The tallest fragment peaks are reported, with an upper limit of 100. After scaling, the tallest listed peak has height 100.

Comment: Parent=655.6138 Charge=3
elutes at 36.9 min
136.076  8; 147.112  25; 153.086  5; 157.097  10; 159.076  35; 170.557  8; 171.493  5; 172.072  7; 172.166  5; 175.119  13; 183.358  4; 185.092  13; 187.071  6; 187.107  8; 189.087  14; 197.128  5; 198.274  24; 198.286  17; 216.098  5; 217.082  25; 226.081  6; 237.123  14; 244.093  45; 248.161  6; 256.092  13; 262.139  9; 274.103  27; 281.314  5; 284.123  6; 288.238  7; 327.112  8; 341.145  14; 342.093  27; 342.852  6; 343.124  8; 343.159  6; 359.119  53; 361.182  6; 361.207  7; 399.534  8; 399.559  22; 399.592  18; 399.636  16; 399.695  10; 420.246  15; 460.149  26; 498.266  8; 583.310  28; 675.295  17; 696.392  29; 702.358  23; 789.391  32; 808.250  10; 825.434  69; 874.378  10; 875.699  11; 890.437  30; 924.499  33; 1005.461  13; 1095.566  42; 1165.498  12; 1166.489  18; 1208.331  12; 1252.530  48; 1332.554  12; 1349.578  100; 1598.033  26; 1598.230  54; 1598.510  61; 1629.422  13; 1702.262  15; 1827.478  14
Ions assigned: 147.112 [y1+ +K]; 262.139 [y2+ +D]; 361.207 [y3+ +V]; 498.266 [y4+ +H]; 702.358 [y6+ +GF]; 789.391 [y7+ +S]; 890.437 [y8+ +T]; 1005.461 [y9+ +D]; 1165.498 [y10+ +C[+57.0215]]; 1252.530 [y11+ +S]; 1349.578 [y12+ +P]; 675.295 [y12++]; 159.076 [b2+ +SA]; 274.103 [b3+ +D]; 1332.554 [y12-NH3+]; 256.092 [b3-H2O+]; 343.159 [internal-QDV]; 359.119 [internal-DQD]; 460.149 [internal-PSC[+57.0215]D]
Best match: SADQDVPSC[+57.0215]DTSGFHVDK (99%)
Mods: carbamidomethylation on C9
Precursor error: -1.1 ppm
Matched intensity: 36%
Cleavages seen: 13 of 17
Measured neutral mass: 1963.820 Da
Residues whose order the peaks leave open: S1-A2, Q4-V6, G13-F14

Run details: Source organism: Schistosoma mansoni. Sample conditions: material: esophageal fragment of adult worm; time: adult, 45 days after mouse infection. Proteolysis: trypsin. MS/MS acquired on Q Exactive HF.